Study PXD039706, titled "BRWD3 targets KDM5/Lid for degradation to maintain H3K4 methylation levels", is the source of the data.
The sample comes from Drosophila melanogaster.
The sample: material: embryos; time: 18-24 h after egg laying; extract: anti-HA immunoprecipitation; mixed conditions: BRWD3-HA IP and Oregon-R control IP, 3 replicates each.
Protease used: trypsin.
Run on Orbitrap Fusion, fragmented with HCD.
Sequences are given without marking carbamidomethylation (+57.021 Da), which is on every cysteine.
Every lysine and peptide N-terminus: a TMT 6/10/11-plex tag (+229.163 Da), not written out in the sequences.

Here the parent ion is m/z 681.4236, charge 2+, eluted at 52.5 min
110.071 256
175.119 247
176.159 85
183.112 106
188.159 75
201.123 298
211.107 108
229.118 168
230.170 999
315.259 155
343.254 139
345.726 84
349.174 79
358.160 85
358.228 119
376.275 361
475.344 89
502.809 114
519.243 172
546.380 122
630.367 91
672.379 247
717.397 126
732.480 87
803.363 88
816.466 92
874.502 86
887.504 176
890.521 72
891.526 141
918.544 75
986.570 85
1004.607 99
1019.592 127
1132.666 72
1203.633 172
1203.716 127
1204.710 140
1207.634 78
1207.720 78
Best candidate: ITGESVAVK, probability 99%
Modified residues: only the fixed ones
Calculated mass: 1360.8332 Da
Precursor mass error: -0.4 ppm
Explained intensity: 46%
Organism: Drosophila melanogaster
Precursor neutral mass: 1360.833 Da
Residues whose order the peaks leave open: G3-E4
Assignments:
110.071 256 n/a
175.119 247 n/a
176.159 85 n/a
183.112 106 n/a
188.159 75 n/a
201.123 298 n/a
211.107 108 n/a
229.118 168 n/a
230.170 999 cleaved tag
315.259 155 a1
343.254 139 b1
345.726 84 n/a
349.174 79 n/a
358.160 85 n/a
358.228 119 y5-NH3 2+
376.275 361 y1
475.344 89 y2
502.809 114 n/a
519.243 172 n/a
546.380 122 y3
630.367 91 b4
672.379 247 n/a
717.397 126 b5
732.480 87 y5
803.363 88 n/a
816.466 92 b6
874.502 86 n/a
887.504 176 b7
890.521 72 n/a
891.526 141 n/a
918.544 75 y7
986.570 85 b8
1004.607 99 n/a
1019.592 127 y8
1132.666 72 n/a
1203.633 172 n/a
1203.716 127 n/a
1204.710 140 n/a
1207.634 78 n/a
1207.720 78 n/a